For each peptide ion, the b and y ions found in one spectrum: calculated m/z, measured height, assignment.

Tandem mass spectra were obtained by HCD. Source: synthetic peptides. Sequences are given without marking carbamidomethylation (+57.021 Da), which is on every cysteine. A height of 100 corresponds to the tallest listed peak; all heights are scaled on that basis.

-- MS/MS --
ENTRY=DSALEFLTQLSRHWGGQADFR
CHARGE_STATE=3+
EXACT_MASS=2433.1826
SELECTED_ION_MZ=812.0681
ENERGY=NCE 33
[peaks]
[175.12, 6.6] = y(1),[203.07, 9.9] = b(2),[274.10, 36.9] = b(3),[322.19, 100.0] = y(2),[387.19, 15.3] = b(4),[437.21, 1.3] = y(3)
[508.25, 0.7] = y(4),[516.23, 10.7] = b(5),[537.25, 0.7] = y(9)²⁺,[615.30, 3.2] = y(10)²⁺,[636.31, 0.7] = y(5),[658.82, 10.3] = y(11)²⁺
[663.30, 5.4] = b(6),[693.33, 3.2] = y(6),[715.36, 11.0] = y(12)²⁺,[749.89, 1.6] = b(13)²⁺,[750.35, 16.7] = y(7),[776.38, 1.7] = b(7)
[779.39, 14.3] = y(13)²⁺,[829.91, 47.3] = y(14)²⁺,[842.93, 1.6] = b(14)²⁺,[871.44, 0.7] = b(15)²⁺,[877.43, 2.9] = b(8),[886.45, 38.5] = y(15)²⁺
[936.43, 8.1] = y(8),[959.99, 64.5] = y(16)²⁺,[999.50, 1.4] = b(18)²⁺,[1024.51, 69.6] = y(17)²⁺,[1057.01, 8.9] = b(19)²⁺,[1073.49, 6.9] = y(9)
[1081.05, 19.1] = y(18)²⁺,[1116.57, 5.3] = y(19)²⁺,[1361.71, 2.4] = b(12),[1498.76, 1.6] = b(13)

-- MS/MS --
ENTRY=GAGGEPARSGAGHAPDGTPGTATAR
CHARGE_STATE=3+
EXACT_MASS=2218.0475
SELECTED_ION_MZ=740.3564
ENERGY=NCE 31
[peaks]
[129.07, 1.6] = b(2),[175.12, 2.9] = y(1),[372.15, 3.2] = b(5),[522.26, 25.9] = y(11)²⁺,[553.26, 67.6] = b(13)²⁺,[557.78, 11.7] = y(12)²⁺
[588.78, 99.4] = b(14)²⁺,[673.36, 35.5] = y(7),[694.82, 9.6] = b(16)²⁺,[723.33, 3.3] = b(17)²⁺,[773.85, 7.2] = b(18)²⁺,[831.43, 21.6] = y(9)
[924.46, 12.4] = y(20)²⁺,[946.46, 6.6] = y(10),[968.45, 12.7] = b(12),[1043.51, 100.0] = y(11),[1046.00, 3.0] = y(23)²⁺,[1105.51, 11.6] = b(13)
[1114.55, 12.2] = y(12),[1176.55, 20.4] = b(14)

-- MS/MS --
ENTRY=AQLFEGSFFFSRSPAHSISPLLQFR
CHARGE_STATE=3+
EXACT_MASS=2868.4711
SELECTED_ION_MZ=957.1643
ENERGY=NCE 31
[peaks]
[175.12, 22.2] = y(1),[200.10, 100.0] = b(2),[313.19, 51.1] = b(3),[460.26, 8.3] = b(4),[563.33, 3.6] = y(4),[589.30, 4.4] = b(5)
[599.34, 10.7] = y(10)²⁺,[773.47, 20.8] = y(6),[801.39, 5.5] = b(14)²⁺,[848.47, 12.1] = y(15)²⁺,[860.50, 19.6] = y(7),[905.44, 8.0] = b(16)²⁺
[922.00, 12.9] = y(16)²⁺,[948.96, 11.9] = b(17)²⁺,[973.58, 10.5] = y(8),[995.54, 15.8] = y(17)²⁺,[1005.50, 6.3] = b(18)²⁺,[1060.61, 20.4] = y(9)
[1069.07, 20.5] = y(18)²⁺,[1112.59, 15.2] = y(19)²⁺,[1141.10, 62.5] = y(20)²⁺,[1205.62, 60.7] = y(21)²⁺,[1279.15, 45.8] = y(22)²⁺,[1335.69, 35.2] = y(23)²⁺
[1672.81, 4.8] = b(15)

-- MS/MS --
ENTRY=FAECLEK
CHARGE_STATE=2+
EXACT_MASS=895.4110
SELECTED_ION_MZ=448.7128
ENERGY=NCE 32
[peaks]
[147.11, 14.3] = y(1),[219.11, 26.8] = b(2),[276.16, 17.9] = y(2),[348.16, 2.6] = b(3),[375.18, 2.0] = y(6)²⁺,[389.24, 17.8] = y(3)
[508.19, 0.8] = b(4),[549.27, 30.5] = y(4),[678.31, 70.8] = y(5),[749.35, 100.0] = y(6)

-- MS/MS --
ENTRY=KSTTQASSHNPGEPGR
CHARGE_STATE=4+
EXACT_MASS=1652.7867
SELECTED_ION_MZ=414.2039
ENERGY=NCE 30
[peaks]
[165.10, 28.5] = y(3)²⁺,[175.12, 14.3] = y(1),[216.13, 3.1] = b(2),[232.14, 13.7] = y(2),[273.65, 2.4] = b(5)²⁺,[306.66, 4.6] = y(6)²⁺
[309.17, 0.9] = b(6)²⁺,[317.18, 4.4] = b(3),[329.19, 100.0] = y(3),[363.68, 0.8] = y(7)²⁺,[418.23, 9.4] = b(4),[432.21, 10.4] = y(8)²⁺
[458.24, 7.0] = y(4),[464.73, 4.3] = b(9)²⁺,[475.73, 5.9] = y(9)²⁺,[515.26, 8.3] = y(5),[519.24, 16.9] = y(10)²⁺,[521.75, 26.3] = b(10)²⁺
[546.29, 9.1] = b(5),[554.76, 20.1] = y(11)²⁺,[570.28, 1.0] = b(11)²⁺,[598.79, 6.7] = b(12)²⁺,[612.31, 50.7] = y(6),[617.33, 2.4] = b(6)
[726.35, 18.6] = y(7),[791.39, 1.9] = b(8),[863.41, 1.1] = y(8),[928.45, 2.0] = b(9),[1042.49, 2.2] = b(10)